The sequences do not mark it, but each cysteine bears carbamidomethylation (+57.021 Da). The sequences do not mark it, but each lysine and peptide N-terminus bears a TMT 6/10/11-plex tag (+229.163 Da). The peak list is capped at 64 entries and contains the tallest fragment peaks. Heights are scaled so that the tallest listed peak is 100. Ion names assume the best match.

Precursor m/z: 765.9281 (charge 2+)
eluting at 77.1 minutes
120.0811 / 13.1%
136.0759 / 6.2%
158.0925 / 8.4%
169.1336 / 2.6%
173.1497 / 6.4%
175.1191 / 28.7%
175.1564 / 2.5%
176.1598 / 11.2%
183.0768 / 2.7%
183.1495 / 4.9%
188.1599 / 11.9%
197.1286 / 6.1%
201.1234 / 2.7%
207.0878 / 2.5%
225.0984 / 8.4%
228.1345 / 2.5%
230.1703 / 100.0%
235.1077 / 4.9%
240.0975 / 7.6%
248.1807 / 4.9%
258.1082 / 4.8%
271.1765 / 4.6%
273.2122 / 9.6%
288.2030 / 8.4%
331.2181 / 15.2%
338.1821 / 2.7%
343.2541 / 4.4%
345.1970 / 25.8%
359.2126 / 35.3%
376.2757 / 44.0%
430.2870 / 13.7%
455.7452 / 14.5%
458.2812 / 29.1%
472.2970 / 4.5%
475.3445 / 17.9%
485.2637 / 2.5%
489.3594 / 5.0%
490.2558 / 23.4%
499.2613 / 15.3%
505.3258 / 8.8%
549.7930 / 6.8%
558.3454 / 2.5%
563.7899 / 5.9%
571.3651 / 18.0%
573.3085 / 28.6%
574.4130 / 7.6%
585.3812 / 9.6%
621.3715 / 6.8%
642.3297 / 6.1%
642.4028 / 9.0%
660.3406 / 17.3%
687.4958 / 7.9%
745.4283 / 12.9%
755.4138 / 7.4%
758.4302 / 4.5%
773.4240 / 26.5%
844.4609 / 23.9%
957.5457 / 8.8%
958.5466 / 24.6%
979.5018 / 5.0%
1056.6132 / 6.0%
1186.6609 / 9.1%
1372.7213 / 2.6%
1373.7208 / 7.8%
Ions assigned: 230.1703 tag ion, 458.2812 b2+, 175.1191 y1+, 573.3085 b3+, 773.4240 b5+, 345.1970 b1+, 958.5466 y8+, 490.2558 b7-H2O++, 660.3406 b4+, 499.2613 b7++, 455.7452 b6++, 430.2870 a2+, 120.0811 F immonium, 745.4283 a5+, 1186.6609 y10+, 158.0925 y1-NH3+, 225.0984 internal-HS, 288.2030 y2+, 755.4138 b5-H2O+, 621.3715 y5+, 642.3297 b4-H2O+, 563.7899 b8-H2O++, 979.5018 b7-H2O+, 235.1077 internal-SF, 271.1765 y2-NH3+, 758.4302 y6+, 201.1234 internal-SL, 338.1821 internal-SLH, 207.0878 internal-HS-H2O
Plausible peptides: {"DLDSLHSFVLR": 0.99}
Mods: only the fixed ones
Elemental formula: C66[13C]4H112N17[15N]O20
Monoisotopic mass: 1529.8405 Da
Mass error: +0.8 ppm
Intensity explained: 58%
Bonds covered: 9 of 10
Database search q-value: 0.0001
From protein: Thioredoxin domain-containing protein 5 (Txndc5, Q91W90)
Location: 401-411
Species: Mus musculus
Measured neutral mass: 1529.842 Da
Order not fixed by the main ion series: F8-V9

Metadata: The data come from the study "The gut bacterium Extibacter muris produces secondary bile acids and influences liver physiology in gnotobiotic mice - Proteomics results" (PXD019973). The sample was prepared from Mus musculus. Sample conditions: material: liver. Proteins were digested with trypsin. Instrument: Q Exactive HF.